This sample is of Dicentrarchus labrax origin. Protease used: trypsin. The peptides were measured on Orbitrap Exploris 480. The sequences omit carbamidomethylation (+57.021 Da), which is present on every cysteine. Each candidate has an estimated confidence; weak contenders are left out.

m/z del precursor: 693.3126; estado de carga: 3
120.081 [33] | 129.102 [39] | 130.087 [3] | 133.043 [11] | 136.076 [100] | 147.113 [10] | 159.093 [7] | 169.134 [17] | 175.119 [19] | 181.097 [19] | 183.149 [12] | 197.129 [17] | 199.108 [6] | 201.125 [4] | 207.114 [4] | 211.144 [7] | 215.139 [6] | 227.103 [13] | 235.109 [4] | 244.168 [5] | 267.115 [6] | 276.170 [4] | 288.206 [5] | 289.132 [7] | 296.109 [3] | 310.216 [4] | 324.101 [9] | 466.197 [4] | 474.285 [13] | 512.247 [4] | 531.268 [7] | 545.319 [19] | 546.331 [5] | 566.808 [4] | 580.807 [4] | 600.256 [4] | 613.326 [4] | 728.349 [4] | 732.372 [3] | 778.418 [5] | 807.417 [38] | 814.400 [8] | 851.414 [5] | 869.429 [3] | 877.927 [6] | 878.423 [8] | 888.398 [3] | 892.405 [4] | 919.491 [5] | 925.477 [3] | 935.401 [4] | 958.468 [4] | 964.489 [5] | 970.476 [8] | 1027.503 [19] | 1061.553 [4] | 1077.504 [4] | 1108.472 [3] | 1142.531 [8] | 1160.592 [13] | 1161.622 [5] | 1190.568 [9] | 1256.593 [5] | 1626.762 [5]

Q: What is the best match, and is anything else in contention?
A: YCKPLCNN(deam)GYDFAWLR [0.98]

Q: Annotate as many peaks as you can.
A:
136.076,imm Y
807.417,y6
120.081,imm F
175.119,y1
1027.503,y8
545.319,y4
474.285,y3
183.149,PL-CO internal
133.043,imm C(cam)
324.101,b2
878.423,y14++ 13C
1142.531,y9
970.476,y7
159.093,imm W
289.132,CK internal
211.144,PL internal
877.927,y14++
1626.762,y13
1256.593,y10
288.206,y2
1108.472,b9
296.109,a2

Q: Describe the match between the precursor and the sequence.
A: The m/z should be 693.3135 in theory, so the error is -1.3 ppm.